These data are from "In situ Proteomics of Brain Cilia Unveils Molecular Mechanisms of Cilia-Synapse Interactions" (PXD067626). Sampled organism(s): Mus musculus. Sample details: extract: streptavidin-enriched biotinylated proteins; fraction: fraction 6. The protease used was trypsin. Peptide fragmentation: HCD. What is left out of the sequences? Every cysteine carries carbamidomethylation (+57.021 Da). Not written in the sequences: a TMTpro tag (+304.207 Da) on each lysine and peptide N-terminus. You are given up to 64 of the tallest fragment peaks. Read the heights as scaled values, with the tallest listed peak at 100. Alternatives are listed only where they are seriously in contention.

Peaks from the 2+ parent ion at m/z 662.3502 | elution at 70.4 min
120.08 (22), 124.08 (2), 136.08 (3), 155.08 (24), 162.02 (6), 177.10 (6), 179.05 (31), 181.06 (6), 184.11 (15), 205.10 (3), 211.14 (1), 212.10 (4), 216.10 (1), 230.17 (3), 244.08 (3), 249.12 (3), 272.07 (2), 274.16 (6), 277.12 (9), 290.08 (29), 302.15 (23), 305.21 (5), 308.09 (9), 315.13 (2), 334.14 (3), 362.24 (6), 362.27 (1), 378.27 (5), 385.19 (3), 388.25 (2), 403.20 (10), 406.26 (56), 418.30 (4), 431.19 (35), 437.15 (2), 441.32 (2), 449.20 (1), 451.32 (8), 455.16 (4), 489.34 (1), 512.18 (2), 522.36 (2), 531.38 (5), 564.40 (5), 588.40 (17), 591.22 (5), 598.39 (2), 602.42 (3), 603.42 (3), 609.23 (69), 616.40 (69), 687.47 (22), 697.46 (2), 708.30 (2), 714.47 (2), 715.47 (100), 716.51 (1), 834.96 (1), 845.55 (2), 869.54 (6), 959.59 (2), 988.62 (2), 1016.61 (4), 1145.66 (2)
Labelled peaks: 179.05 (y1 +C), 308.09 (y2 +E), 455.16 (y3 +F), 512.18 (y4 +G), 609.23 (y5 +P), 708.30 (y6 +V), 406.26 (b1 +T), 616.40 (b3 +PL), 715.47 (b4 +V), 869.54 (b6 +PG), 1016.61 (b7 +F), 1145.66 (b8 +E), 290.08 (y2-H2O), 437.15 (y3-H2O), 591.22 (y5-H2O), 598.39 (b3-H2O), 697.46 (b4-H2O), 378.27 (a1), 588.40 (a3), 687.47 (a4), 988.62 (a7), 155.08 (int. PG), 177.10 (int. GF-CO), 205.10 (int. GF), 211.14 (int. PL), 249.12 (int. FE-CO), 277.12 (int. FE), 302.15 (int. PGF), 334.14 (int. GFE), 431.19 (int. PGFE), 120.08 (immonium F), 305.21 (intact tag)
Top hit: TPLVPGFEC
Confidence: 99%
Modifications: only the fixed ones
Molecular formula: C54[13C]7H95N11[15N]2O17S
Calculated mass: 1322.6865 Da
Bond coverage: 7 of 8
Cleavage: one end was not made by the enzyme
Stretches of unproven order: P2-L3